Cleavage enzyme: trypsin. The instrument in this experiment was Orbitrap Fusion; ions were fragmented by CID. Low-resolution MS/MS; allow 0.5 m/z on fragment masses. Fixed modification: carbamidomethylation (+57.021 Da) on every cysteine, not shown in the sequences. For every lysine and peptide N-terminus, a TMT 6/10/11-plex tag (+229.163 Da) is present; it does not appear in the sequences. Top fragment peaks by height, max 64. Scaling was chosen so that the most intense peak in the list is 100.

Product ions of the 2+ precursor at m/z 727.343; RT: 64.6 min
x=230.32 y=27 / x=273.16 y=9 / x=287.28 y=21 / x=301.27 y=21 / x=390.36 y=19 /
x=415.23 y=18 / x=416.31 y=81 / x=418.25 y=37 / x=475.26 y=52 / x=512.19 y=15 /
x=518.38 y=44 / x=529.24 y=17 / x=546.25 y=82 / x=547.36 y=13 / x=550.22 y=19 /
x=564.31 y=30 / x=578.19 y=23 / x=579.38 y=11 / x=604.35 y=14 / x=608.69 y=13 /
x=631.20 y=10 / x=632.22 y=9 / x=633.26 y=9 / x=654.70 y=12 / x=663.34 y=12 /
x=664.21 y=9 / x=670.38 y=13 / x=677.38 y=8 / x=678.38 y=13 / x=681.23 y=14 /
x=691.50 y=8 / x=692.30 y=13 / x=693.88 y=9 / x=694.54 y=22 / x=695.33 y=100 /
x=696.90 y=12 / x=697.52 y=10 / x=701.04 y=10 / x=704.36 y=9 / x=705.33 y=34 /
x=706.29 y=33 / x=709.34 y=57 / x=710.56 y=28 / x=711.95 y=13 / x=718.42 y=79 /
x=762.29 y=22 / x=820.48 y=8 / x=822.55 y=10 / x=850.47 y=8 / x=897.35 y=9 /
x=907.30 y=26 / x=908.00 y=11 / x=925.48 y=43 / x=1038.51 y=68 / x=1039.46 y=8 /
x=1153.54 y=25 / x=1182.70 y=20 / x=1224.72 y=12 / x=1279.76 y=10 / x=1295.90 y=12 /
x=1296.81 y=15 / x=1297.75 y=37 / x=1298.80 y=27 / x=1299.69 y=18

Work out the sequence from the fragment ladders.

The precursor appears at m/z 727.343 with charge 2+; its neutral mass is 1452.671 Da.

y series read C-terminus first; origin at water plus a proton (19.018):
y? 692.30: +673.28 = a gap (residues unknown)
y? 850.47: +158.17 = a gap that could be A + S, or G + T
y? 1038.51: +188.04 = a gap that could be G + M, or S + T
y? 1153.54: +115.03 = D
Last y ion to whole peptide (MH+): 300.14 = A with the terminal +229.16

In the b series, reading runs from the N-terminus and begins at a proton (1.007):
b1 301.27: +300.26 = A with the terminal +229.16
b2 416.31: +115.04 = D
b3 547.36: +131.05 = M
b4 604.35: +56.99 = G
b6 762.29: +157.94 = a gap that could be A + S, or G + T
b7 925.48: +163.19 = Y
b9 1182.70: +257.22 = a gap that could be A + W, or C(+57.02) + P, or E + Q, or R + T
b10 1279.76: +97.06 = P
Gap between the last b ion and the whole peptide (MH+, less water): 155.91 = R

Partial sequence: ADMG<gap 157.94>Y<gap 257.22>PR.

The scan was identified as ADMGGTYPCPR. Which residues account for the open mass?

The gap of 157.94 is GT, calculated 158.069.
The gap of 257.22 is PC(cam), calculated 257.083.
Its calculated mass is 1452.669 Da, and the precursor gives 1452.671.

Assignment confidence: 99%
Fragment matches: 301.27 b1; 415.23 y3-NH3; 416.31 b2; 529.24 y4 or b3-H2O; 547.36 b3; 604.35 b4; 692.30 y5; 718.42 prec-H2O(2+); 762.29 b6; 850.47 y7; 925.48 b7; 1038.51 y9; 1039.46 y9+i; 1153.54 y10; 1182.70 b9; 1279.76 b10